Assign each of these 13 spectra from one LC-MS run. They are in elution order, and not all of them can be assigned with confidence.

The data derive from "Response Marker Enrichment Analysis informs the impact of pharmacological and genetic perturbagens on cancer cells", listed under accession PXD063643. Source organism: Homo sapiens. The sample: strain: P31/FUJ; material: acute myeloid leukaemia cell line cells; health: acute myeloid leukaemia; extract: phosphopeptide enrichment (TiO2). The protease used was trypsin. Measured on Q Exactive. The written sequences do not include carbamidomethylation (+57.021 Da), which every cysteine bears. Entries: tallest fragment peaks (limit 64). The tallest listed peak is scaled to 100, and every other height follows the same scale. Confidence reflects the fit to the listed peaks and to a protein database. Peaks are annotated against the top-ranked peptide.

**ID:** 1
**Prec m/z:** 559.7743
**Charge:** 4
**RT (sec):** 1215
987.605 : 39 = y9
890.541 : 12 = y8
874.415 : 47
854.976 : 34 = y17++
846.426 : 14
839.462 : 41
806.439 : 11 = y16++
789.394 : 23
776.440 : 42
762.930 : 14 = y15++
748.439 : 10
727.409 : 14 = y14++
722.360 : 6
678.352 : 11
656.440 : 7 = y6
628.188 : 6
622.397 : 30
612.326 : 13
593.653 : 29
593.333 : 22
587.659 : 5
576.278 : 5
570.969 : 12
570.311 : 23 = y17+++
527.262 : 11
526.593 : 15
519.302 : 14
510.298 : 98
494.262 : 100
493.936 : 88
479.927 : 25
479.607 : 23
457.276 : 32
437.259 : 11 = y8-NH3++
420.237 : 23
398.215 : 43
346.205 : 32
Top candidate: SESGS[+79.9663]PSAGGHSKPPHSPLVLK
Assignment confidence: 45%
Also possible: S[+79.9663]ESGSPSAGGHSKPPHSPLVLK, probability 25%; SES[+79.9663]GSPSAGGHSKPPHSPLVLK, probability 15%; something unlisted, probability 15%
Same sequence; the site is what is uncertain.
Observed mass: 2235.068 Da

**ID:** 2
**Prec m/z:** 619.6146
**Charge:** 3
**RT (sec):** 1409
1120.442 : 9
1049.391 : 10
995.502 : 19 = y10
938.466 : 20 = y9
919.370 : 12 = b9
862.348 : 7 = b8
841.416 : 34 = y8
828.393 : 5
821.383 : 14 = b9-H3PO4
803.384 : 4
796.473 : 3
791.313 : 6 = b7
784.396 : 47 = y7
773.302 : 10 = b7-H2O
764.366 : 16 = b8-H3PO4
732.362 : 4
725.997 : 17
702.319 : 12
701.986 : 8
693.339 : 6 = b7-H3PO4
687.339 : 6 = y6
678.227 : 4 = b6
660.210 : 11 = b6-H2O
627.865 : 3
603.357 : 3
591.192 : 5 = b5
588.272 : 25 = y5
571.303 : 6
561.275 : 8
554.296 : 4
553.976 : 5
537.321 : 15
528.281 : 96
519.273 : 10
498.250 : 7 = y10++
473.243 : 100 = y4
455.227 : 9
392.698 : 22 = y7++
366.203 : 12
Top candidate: SHS[+79.9663]QASLAGPGPVDPSNR
Assignment confidence: 75%
Also possible: S[+79.9663]HSQASLAGPGPVDPSNR, probability 20%
Same sequence; the site is what is uncertain.
Observed mass: 1855.822 Da

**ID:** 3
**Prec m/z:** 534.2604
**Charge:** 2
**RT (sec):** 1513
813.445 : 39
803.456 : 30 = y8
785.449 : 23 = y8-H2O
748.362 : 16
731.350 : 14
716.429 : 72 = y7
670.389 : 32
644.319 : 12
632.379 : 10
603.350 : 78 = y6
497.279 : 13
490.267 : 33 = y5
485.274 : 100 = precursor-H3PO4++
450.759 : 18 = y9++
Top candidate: S[+79.9663]PSLLQSGAK
Assignment confidence: 99%
Calculated mass: 1066.5060 Da
Intensity explained: 72%
Bond coverage: 5 of 9
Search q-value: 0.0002
Observed mass: 1066.506 Da
Order not fixed by the main ion series: Q6-K10

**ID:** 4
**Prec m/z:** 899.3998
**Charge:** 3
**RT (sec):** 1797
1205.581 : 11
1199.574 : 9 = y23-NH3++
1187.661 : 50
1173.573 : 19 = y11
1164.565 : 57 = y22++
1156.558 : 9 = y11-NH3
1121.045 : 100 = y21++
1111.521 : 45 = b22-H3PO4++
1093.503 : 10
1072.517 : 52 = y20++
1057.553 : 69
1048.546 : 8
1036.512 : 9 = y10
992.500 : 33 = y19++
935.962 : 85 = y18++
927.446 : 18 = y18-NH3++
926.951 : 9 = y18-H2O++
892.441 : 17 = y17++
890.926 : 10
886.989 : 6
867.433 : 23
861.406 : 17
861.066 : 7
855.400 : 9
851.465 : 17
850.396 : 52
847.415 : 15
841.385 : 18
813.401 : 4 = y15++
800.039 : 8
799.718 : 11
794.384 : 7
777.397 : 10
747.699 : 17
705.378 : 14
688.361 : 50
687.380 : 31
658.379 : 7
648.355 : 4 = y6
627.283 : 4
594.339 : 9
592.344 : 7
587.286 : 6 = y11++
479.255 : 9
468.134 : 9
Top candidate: NS[+79.9663]SSPCISGTTHTLHDSSVASIETK
Assignment confidence: 35%
Also possible: NSSS[+79.9663]PCISGTTHTLHDSSVASIETK, probability 35%; NSS[+79.9663]SPCISGTTHTLHDSSVASIETK, probability 20%
Same sequence; the site is what is uncertain.
Observed mass: 2695.178 Da

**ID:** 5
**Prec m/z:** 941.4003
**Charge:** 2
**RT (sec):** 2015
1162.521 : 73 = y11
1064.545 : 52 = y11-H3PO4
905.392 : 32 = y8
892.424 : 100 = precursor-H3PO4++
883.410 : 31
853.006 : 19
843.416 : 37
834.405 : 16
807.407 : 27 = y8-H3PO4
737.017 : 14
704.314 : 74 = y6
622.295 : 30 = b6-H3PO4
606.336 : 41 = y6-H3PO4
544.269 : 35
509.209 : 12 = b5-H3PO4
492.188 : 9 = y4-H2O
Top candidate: NS[+79.9663]PNNISGISNPPGT[+79.9663]PR
Assignment confidence: 90%
Calculated mass: 1880.7819 Da
Intensity explained: 75%
Bond coverage: 3 of 16
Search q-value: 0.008
Observed mass: 1880.786 Da
Order not fixed by the main ion series: N1-I6, S7-I9, S10-N11, P12-R17

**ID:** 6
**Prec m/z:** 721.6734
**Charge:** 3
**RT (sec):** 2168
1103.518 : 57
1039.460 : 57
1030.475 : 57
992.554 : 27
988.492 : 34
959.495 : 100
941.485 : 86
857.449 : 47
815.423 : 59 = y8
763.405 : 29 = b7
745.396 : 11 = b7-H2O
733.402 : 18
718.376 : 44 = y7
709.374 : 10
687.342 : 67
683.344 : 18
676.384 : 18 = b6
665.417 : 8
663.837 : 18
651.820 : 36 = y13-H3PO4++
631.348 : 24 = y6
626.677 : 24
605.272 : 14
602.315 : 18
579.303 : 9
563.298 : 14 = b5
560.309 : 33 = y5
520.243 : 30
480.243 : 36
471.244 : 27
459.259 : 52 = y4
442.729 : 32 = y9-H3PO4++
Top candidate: SPHQLLSPSSFS[+79.9663]PSATPSQK
Assignment confidence: 75%
Also possible: SPHQLLSPSS[+79.9663]FSPSATPSQK, probability 10%; something unlisted, probability 15%
Same sequence; the site is what is uncertain.
Observed mass: 2161.998 Da

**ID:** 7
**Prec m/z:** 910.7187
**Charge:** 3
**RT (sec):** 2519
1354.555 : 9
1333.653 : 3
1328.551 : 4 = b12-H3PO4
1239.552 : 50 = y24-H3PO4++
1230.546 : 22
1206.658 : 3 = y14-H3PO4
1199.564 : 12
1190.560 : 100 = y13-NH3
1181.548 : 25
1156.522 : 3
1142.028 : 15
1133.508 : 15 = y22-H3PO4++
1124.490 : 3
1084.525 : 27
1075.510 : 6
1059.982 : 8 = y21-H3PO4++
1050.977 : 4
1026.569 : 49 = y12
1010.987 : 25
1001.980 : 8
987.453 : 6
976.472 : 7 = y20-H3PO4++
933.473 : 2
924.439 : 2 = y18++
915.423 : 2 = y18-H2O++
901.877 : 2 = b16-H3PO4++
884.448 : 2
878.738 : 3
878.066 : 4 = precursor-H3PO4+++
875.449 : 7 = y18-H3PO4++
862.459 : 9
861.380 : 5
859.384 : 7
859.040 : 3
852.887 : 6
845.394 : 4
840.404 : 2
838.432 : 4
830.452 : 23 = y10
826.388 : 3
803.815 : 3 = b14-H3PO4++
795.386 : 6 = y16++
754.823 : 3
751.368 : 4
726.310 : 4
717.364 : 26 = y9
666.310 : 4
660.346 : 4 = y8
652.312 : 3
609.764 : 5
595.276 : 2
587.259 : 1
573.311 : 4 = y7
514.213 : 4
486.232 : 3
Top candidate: GPPDFS[+79.9663]SDEEREPT[+79.9663]PVLGSGAAAAGR
Assignment confidence: 80%
Also possible: GPPDFSS[+79.9663]DEEREPT[+79.9663]PVLGSGAAAAGR, probability 5%
Same sequence; the site is what is uncertain.
Observed mass: 2729.134 Da

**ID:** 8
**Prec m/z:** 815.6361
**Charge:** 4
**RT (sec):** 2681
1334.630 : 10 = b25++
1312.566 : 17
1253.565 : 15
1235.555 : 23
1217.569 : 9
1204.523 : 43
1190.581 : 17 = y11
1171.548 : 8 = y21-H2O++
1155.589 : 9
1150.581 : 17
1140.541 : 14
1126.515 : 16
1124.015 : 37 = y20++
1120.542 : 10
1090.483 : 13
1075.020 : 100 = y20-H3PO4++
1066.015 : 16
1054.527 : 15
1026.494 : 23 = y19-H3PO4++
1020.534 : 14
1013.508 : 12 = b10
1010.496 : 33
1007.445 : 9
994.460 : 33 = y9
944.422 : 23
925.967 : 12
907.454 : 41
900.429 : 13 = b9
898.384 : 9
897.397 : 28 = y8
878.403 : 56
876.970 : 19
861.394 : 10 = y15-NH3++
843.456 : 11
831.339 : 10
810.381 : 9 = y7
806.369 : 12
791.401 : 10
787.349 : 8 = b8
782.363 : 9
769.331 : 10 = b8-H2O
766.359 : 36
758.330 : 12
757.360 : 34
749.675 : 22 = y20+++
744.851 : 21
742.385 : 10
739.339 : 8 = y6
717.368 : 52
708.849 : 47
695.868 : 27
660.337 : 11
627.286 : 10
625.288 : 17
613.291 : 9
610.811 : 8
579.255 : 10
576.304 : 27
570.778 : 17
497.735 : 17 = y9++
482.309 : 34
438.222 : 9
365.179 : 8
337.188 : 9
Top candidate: MGQAPSQSLLPPAQDQPRS[+79.9663]PVPSAFSDQSR
Assignment confidence: 90%
Calculated mass: 3258.5129 Da
Intensity explained: 29%
Bond coverage: 9 of 29
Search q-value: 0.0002
Observed mass: 3258.515 Da
Order not fixed by the main ion series: M1-S8, P11-S19, P20-V21, S26-R30

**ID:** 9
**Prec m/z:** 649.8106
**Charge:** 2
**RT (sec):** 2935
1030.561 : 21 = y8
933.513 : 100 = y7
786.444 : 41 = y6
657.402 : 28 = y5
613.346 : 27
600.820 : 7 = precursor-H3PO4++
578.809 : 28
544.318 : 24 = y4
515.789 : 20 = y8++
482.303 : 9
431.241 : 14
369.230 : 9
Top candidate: ST[+79.9663]PFELIQQR
Assignment confidence: 65%
Also possible: S[+79.9663]TPFELIQQR, probability 30%
Same sequence; the site is what is uncertain.
Observed mass: 1297.607 Da

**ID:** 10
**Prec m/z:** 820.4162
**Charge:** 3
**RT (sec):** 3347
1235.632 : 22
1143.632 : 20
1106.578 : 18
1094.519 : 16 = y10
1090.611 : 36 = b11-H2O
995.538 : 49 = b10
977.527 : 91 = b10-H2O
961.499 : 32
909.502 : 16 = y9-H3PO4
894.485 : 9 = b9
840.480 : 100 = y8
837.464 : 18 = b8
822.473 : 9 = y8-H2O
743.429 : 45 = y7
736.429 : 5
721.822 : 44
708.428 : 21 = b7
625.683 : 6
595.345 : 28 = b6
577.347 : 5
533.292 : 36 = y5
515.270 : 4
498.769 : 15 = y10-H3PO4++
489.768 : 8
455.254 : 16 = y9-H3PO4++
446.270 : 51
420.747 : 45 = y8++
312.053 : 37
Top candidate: TPSPLVLEGTIEQSS[+79.9663]PPLSPTTK
Assignment confidence: 98%
Calculated mass: 2458.2244 Da
Intensity explained: 69%
Bond coverage: 9 of 22
Observed mass: 2458.227 Da
Order not fixed by the main ion series: T1-V6, I11-Q13, S14-S15, P17-L18, S19-K23

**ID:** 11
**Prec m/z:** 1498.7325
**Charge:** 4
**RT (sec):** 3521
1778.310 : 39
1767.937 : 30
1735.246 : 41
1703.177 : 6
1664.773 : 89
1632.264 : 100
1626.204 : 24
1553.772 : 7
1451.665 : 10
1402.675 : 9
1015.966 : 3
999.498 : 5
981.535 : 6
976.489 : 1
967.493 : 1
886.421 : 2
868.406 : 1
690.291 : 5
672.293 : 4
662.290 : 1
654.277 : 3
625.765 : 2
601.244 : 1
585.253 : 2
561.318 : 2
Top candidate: no reliable match
Observed mass: 5990.901 Da

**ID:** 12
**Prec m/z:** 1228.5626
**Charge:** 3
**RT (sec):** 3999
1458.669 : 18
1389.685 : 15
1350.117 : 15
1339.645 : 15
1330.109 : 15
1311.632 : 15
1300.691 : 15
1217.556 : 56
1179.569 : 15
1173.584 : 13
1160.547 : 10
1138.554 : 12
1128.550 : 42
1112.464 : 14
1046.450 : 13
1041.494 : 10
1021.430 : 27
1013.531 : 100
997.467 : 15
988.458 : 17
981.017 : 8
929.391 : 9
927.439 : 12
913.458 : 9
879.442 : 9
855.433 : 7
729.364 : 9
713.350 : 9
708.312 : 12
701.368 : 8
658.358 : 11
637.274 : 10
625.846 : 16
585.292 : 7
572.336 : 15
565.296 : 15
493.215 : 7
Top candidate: unassigned
Observed mass: 3682.666 Da

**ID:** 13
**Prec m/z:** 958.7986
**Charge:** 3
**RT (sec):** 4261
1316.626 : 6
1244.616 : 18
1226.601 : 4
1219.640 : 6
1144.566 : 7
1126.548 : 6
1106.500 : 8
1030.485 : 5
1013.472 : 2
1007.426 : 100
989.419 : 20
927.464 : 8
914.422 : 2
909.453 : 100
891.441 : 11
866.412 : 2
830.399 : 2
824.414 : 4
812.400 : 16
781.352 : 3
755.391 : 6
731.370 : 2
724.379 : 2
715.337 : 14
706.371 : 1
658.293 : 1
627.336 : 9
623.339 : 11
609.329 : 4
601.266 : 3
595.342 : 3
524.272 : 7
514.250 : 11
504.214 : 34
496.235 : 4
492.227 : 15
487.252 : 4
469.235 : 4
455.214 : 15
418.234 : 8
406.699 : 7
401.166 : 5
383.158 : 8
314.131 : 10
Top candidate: unidentified
Observed mass: 2873.374 Da